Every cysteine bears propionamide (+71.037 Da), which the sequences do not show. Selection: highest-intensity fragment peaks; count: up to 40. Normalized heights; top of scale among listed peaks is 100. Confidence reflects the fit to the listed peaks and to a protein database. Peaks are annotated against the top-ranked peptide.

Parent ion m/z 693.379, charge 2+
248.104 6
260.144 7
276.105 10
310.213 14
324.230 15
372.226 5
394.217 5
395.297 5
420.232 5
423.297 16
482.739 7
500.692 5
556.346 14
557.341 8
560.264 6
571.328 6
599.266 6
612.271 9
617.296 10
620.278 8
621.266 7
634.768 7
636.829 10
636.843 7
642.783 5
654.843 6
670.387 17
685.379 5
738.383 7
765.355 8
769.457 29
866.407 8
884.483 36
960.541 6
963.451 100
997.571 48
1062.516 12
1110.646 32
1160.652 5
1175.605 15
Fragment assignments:
  248.10 a2
  276.11 b2
  556.35 y5
  617.30 b5
  670.39 y6
  769.46 y7
  884.48 y8
  997.57 y9
  1110.65 y10
Hits:
1. TCILDVNPQALK: 99%
Molecular formula: C60H104N16O19S; Matched intensity: 37%; Bond coverage: 6 of 11; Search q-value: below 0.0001; Source protein: Protein PALS2 (PALS2, Q9NZW5); Position in protein: 431-442; Organism: Homo sapiens; Neutral mass: 1384.743 Da

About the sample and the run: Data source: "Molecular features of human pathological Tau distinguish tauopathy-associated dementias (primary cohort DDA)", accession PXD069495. The sample analysed here came from Homo sapiens. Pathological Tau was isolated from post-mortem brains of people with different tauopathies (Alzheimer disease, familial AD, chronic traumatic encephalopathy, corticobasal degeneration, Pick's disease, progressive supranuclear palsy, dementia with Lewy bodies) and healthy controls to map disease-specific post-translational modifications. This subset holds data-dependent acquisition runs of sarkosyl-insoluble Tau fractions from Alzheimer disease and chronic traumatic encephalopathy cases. Experimental condition: material: cerebral cortex; clinical group: Alzheimer disease; extract: sarkosyl-insoluble fraction. Digested with trypsin. Instrument used: timsTOF Pro.